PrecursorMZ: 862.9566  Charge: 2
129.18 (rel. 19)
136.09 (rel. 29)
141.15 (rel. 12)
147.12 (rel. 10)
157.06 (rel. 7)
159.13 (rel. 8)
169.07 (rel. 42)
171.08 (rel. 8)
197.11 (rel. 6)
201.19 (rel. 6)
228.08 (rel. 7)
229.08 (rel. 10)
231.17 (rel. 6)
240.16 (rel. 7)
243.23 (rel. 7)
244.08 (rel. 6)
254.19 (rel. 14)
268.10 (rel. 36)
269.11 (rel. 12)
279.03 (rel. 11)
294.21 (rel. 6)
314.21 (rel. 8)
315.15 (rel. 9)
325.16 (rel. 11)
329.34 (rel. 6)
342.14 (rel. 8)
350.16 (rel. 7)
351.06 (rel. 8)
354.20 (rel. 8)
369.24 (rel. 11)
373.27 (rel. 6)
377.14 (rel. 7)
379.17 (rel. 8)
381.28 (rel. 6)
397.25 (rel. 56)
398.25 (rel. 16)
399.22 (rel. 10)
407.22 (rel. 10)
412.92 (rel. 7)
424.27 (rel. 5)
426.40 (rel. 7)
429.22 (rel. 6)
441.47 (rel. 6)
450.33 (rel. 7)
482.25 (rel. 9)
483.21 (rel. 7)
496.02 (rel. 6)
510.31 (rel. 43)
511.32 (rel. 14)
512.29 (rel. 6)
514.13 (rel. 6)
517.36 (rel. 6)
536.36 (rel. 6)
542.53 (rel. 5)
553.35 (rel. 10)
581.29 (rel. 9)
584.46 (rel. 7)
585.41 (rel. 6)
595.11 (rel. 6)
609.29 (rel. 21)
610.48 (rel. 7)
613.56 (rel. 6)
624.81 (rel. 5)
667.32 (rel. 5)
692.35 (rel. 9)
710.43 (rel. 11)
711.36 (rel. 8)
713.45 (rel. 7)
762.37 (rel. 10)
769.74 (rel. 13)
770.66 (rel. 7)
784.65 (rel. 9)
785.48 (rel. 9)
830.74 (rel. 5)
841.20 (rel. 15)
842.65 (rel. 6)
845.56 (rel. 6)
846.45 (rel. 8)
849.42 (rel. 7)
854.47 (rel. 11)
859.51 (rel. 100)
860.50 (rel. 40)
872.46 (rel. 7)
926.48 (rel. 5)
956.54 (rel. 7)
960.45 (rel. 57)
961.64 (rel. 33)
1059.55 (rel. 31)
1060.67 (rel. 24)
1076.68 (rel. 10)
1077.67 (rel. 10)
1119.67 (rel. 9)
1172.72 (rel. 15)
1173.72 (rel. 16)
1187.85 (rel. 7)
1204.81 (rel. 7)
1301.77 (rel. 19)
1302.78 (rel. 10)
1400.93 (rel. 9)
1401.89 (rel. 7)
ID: [+43.0058]-IPAVELVTPGAQETEK
Certainty: medium, 70%
Precursor neutral mass: 1723.899 Da
Peaks accounted for: 859.51 (y8+), 960.45 (y9+), 860.50 (y8+ 13C), 961.64 (y9+ 13C), 1059.55 (y10+), 1060.67 (y10+ 13C), 1301.77 (y12+), 129.18 (a1+ or y1-H2O+), 1172.72 (y11+), 254.19 (b2+), 325.16 (b3+), 147.12 (y1+), 553.35 (b5+), 1302.78 (y12+ 13C), 762.37 (y7+), 1400.93 (y13+), 1401.89 (y13+ 13C), 377.14 (y3+), 157.06 (b1+), 536.36 (b5-NH3+), 424.27 (b4+)

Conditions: In terms of species, the sample is from Mus musculus. Sample details: strain: C57BL/6J; material: sciatic nerve myelin fraction (pooled nerves); extract: myelin isolated by sucrose gradient ultracentrifugation. Proteolysis was carried out with trypsin. How were the spectra acquired? On Orbitrap Fusion Lumos, using HCD. MS2 resolution: low (0.5 m/z tolerance).